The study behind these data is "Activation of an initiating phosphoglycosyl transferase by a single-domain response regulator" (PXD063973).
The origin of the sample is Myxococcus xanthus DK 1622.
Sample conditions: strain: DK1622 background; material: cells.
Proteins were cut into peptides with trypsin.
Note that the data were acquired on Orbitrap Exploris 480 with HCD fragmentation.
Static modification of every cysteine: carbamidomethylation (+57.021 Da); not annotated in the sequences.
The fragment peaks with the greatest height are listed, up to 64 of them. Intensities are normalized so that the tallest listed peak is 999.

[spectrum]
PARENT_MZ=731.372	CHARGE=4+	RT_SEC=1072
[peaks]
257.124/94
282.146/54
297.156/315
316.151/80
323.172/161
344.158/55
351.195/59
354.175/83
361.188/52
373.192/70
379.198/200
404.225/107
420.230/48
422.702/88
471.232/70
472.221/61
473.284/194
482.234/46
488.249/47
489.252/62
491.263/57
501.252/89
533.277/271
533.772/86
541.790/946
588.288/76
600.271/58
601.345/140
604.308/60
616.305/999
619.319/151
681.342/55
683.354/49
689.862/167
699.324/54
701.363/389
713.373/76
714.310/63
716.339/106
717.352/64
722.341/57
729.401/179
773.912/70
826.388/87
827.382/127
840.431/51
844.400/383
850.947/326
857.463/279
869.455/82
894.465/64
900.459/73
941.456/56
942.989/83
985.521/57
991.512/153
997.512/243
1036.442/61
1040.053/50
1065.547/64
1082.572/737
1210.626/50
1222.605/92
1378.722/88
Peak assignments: 473.284 is y5, 601.345 is y6 +Q, 729.401 is y7 +Q, 857.463 is y8 +Q, 985.521 is y9 +Q, 1082.572 is y10 +P, 541.790 is y10 2+, 1210.626 is y11 +Q, 1378.722 is y13 +PA, 689.862 is y13 2+, 773.912 is y15 2+ +PA, 850.947 is y17 2+ +PG, 894.465 is y18 2+ +S, 942.989 is y19 2+ +P, 991.512 is y20 2+ +P, 1040.053 is y21 2+ +P, 373.192 is b3 +LMQ, 501.252 is b4 +Q, 588.288 is b5 +S, 716.339 is b6 +Q, 844.400 is b7 +Q, 941.456 is b8 +P, 1222.605 is b11 +PPS, 840.431 is y8-NH3, 1065.547 is y10-NH3, 533.277 is y10-NH3 2+, 681.342 is y13-NH3 2+, 699.324 is b6-NH3, 826.388 is b7-H2O, 827.382 is b7-NH3, 257.124 is internal-QQ, 282.146 is internal-PPS, 297.156 is internal-PAQ, 323.172 is internal-QPP, 344.158 is internal-QQS, 379.198 is internal-PPPS, 482.234 is internal-QPQQ, 491.263 is internal-PGPAPA
Suggested sequence: LMQQSQQPPPSPGPAPAQPQQQQGGLAR, high, 98%
Modified residues: none
Elemental formula: C124H200N40O40S
Cleavages seen: 18 of 27
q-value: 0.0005
From protein: Flagellar hook-length control protein-like C-terminal domain-containing protein (MXAN_2444, Q1D9K9)
Location: 41-68
Order not shown by the fragments: L1-Q3, P12-G13, P14-A15, P16-A17, G24-R28